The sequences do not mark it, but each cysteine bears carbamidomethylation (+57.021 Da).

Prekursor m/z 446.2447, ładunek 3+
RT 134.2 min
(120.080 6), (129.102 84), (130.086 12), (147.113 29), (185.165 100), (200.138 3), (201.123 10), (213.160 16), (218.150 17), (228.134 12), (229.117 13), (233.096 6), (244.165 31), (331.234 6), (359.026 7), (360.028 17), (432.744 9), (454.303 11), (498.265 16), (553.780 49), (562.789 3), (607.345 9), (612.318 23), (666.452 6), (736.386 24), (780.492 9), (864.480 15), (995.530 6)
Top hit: LVEMKEFELAK - 45%; or IVEMKEFELAK - 45%
Observed mass: 1335.712 Da
Peaks accounted for, assuming the first: 120.080 = imm F, 129.102 = y1-H2O, 130.086 = y1-NH3, 147.113 = y1, 185.165 = a2, 200.138 = y2-H2O, 201.123 = y2-NH3, 213.160 = b2, 218.150 = y2, 229.117 = int VE, 331.234 = y3, 432.744 = y7^2+, 498.265 = y8^2+, 553.780 = y9-H2O^2+, 562.789 = y9^2+, 607.345 = y5, 612.318 = y10^2+, 736.386 = y6, 864.480 = y7, 995.530 = y8

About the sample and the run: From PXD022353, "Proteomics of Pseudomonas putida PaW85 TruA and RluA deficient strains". The sample was taken from Pseudomonas putida KT2440. The enzyme used for digestion was trypsin. Instrument | LTQ Orbitrap XL.